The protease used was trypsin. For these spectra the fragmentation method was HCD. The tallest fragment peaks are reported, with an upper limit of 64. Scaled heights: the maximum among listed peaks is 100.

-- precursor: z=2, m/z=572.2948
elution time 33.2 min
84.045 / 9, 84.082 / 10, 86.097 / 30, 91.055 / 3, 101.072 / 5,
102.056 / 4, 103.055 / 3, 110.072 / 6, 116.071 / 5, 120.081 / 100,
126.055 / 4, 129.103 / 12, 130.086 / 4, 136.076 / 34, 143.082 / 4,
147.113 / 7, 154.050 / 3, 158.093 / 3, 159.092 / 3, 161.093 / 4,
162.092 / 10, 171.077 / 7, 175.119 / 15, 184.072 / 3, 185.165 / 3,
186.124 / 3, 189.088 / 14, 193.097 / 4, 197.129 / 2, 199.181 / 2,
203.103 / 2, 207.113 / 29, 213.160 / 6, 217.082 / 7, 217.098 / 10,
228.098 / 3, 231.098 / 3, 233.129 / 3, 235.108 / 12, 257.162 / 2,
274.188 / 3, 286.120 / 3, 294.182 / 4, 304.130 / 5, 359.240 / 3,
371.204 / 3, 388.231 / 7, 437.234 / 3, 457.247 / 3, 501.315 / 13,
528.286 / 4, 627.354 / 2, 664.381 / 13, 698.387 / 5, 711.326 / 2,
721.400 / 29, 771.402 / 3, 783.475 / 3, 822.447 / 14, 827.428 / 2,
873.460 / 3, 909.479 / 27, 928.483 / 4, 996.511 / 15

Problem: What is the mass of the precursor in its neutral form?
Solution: Take the m/z, subtract 1.00728, multiply what remains by 2, and you get 1142.575 Da.

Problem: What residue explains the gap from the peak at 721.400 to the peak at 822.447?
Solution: The gap comes to 101.047. The residue that fits is threonine (T), residue mass 101.048.

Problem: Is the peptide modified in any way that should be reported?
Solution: No reportable modification.

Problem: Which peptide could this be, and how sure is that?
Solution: FSSTGYINVR
Match confidence: 99%

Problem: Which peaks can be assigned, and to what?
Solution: immonium L/I at 86.097, immonium F at 120.081, immonium Y at 136.076, y1-NH3 at 158.093, ST-CO internal at 161.093, ST-H2O internal at 171.077, y1 at 175.119, ST internal at 189.088, a2 at 207.113, b2-H2O at 217.098, b2 at 235.108, y2-NH3 at 257.162, y2 at 274.188, b3-H2O at 304.130, y3-NH3 at 371.204, y3 at 388.231, y4 at 501.315, y5 at 664.381, y6 at 721.400, y7 at 822.447, y8 at 909.479, y9 at 996.511

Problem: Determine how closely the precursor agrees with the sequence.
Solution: We calculate m/z 572.2933, so the error is +2.6 ppm.

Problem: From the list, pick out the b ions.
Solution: b2.

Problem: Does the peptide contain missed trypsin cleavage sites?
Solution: It has none.

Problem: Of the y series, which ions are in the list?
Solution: y1, y2, y3, y4, y5, y6, y7, y8 and y9.